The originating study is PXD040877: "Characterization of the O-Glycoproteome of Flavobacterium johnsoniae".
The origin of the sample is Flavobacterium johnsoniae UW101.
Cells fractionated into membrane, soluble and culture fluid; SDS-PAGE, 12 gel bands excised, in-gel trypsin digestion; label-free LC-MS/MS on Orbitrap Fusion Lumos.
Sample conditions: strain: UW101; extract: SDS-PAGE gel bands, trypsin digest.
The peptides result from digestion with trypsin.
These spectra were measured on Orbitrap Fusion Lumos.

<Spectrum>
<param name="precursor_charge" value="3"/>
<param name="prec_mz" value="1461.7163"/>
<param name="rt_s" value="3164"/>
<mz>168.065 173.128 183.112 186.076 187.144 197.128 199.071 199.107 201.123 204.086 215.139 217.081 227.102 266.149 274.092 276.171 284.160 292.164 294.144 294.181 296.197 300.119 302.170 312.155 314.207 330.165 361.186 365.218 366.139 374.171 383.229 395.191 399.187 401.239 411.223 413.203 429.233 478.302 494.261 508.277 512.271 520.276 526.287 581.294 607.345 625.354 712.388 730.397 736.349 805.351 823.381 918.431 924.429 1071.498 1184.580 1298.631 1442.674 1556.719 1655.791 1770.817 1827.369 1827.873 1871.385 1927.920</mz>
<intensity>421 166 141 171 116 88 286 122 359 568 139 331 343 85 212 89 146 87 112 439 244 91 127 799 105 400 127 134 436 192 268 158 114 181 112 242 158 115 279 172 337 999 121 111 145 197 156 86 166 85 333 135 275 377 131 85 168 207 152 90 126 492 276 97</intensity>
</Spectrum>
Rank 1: ESIVTLSPSGFSTNNLIYKWDLFDVNGSNIFTSSEPEFK
Certainty: 90%
Explained intensity: 66%
Bond coverage: 16 of 38
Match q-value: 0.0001
Protein: PKD domain containing protein (Fjoh_0603, A5FMD3)
Position in protein: 242-280
Protein's organism: Flavobacterium johnsoniae
Precursor neutral mass: 4382.127 Da
Residues whose order the peaks leave open: E1-S2, T5-S7, P8-F23, G27-S28, S34-E35, P36-E37, F38-K39
Peak annotations: 520.276 is y4 | 312.155 is b3-H2O | 1827.873 is y32 2+ 13C | 294.181 is y2 | 330.165 is b3 | 1071.498 is y9 | 201.123 is int. SI | 227.102 is int. EP | 512.271 is b5-H2O | 823.381 is y7 | 217.081 is b2 | 199.071 is b2-H2O | 924.429 is y8 | 296.197 is int. IVT-H2O | 1556.719 is y14 | 625.354 is b6-H2O | 374.171 is int. PEF | 401.239 is a4 | 1442.674 is y13 | 736.349 is y6 | 173.128 is int. SI-CO | 429.233 is b4 | 712.388 is b7-H2O | 1655.791 is y15 | 183.112 is int. SI-H2O | 215.139 is int. TL | 1184.580 is y10 | 302.170 is a3 | 1827.369 is y32 2+ | 199.107 is int. EP-CO | 187.144 is int. TL-CO | 411.223 is b4-H2O | 314.207 is int. IVT | 1770.817 is y16 | 276.171 is y2-H2O | 197.128 is int. TL-H2O | 292.164 is int. YK | 730.397 is b7 | 1298.631 is y11